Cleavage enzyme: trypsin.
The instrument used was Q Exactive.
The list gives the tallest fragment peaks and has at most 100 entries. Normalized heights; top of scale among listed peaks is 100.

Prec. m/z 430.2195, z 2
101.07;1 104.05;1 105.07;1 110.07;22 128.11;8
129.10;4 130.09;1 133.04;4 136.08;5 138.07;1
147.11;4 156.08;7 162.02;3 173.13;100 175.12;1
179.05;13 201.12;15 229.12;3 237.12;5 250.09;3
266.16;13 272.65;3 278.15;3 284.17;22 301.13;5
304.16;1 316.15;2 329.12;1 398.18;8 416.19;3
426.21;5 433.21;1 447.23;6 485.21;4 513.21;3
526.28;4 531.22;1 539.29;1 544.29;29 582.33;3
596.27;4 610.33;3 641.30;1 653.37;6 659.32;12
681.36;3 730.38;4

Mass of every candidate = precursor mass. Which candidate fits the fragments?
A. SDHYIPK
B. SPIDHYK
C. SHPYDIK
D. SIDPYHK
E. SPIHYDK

Select D (SIDPYHK). Matched b and y ions by option: 1 for A, 2 for B, 2 for C, 8 for D and 1 for E.

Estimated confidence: confident
Fragment annotation: imm H at 110.07, y1-H2O at 129.10, y1-NH3 at 130.09, imm Y at 136.08, y1 at 147.11, a2 at 173.13, b2 at 201.12, ID internal at 229.12, y2-H2O at 266.16, y4++ at 272.65, y2 at 284.17, YH internal at 301.13, b3 at 316.15, PYH internal at 398.18, y3 at 447.23, DPYH internal at 513.21, y4-H2O at 526.28, y4 at 544.29, y5-H2O at 641.30, y5 at 659.32